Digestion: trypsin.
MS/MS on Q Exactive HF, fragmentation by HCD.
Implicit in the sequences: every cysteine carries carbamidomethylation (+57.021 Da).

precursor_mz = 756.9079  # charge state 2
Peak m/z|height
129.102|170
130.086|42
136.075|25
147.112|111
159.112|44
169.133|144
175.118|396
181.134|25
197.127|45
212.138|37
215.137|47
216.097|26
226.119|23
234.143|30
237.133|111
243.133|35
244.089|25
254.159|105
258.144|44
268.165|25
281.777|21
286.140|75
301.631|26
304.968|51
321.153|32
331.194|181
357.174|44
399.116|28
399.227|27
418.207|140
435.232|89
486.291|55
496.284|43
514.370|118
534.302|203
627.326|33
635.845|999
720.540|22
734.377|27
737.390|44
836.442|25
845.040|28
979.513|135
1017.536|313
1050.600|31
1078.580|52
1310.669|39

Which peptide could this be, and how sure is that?
LEPRPSVAEVPYR
Confidence: 0.99
Competing matches: none in contention

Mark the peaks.
136.075: immonium Y, 169.133: int. VP-CO, 175.118: y1, 197.127: int. VP, 215.137: a2, 243.133: b2, 254.159: int. PR, 258.144: int. SVA, 321.153: y2-NH3, 418.207: y3-NH3, 435.232: y3, 496.284: b4, 534.302: y4, 627.326: y11-NH3 2+, 635.845: y11 2+, 734.377: y6, 979.513: b9, 1017.536: y9, 1078.580: b10